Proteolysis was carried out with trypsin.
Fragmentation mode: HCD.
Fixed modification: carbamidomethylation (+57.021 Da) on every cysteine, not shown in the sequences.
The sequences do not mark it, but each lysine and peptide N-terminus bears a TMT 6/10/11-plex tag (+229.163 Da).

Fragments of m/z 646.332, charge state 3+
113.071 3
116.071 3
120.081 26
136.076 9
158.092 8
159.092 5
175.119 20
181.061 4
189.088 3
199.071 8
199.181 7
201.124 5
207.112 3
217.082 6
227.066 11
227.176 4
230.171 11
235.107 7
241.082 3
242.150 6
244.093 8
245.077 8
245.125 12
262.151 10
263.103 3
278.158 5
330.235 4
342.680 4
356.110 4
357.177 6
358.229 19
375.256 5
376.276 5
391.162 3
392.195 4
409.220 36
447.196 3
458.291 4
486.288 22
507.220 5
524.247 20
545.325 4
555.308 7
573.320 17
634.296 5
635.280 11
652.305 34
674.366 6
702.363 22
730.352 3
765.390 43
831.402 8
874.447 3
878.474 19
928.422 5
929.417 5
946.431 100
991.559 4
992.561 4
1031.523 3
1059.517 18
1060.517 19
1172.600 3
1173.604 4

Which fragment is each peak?
y1 +R = 175.119 | y2 +S = 262.151 | y3 +F = 409.220 | y4 +D = 524.247 | y5 +Q = 652.305 | y6 +L = 765.390 | y7 +L = 878.474 | y8 +L = 991.559 | b1 +Q = 358.229 | b2 +Q = 486.288 | b3 +S = 573.320 | b4 +E = 702.363 | b5 +E = 831.402 | b6 +D = 946.431 | b7 +L = 1059.517 | b8 +L = 1172.600 | y1-NH3 = 158.092 | y2-NH3 = 245.125 | y3-NH3 = 392.195 | y4-NH3 = 507.220 | y5-H2O = 634.296 | y5-NH3 = 635.280 | b3-H2O = 555.308 | b6-H2O = 928.422 | a1 = 330.235 | a2 = 458.291 | a3 = 545.325 | a4 = 674.366 | a7 = 1031.523 | internal-SE-CO = 189.088 | internal-SE-H2O = 199.071 | internal-LL-CO = 199.181 | internal-FS-CO = 207.112 | internal-SE = 217.082 | internal-ED-H2O = 227.066 | internal-LL = 227.176 | internal-FS = 235.107 | internal-LQ = 242.150 | internal-QD = 244.093 | internal-ED = 245.077 | internal-DF = 263.103 | internal-LQD = 357.177 | internal-QDF = 391.162 | Imm-F = 120.081 | intact tag = 230.171 | b6-H2O isotope = 929.417 | y8 isotope = 992.561 | b7 isotope = 1060.517 | b8 isotope = 1173.604

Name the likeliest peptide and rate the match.
  QQSEEDLLLQDFSR (99%)

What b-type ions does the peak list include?
b1, b2, b3, b4, b5, b6, b7 and b8.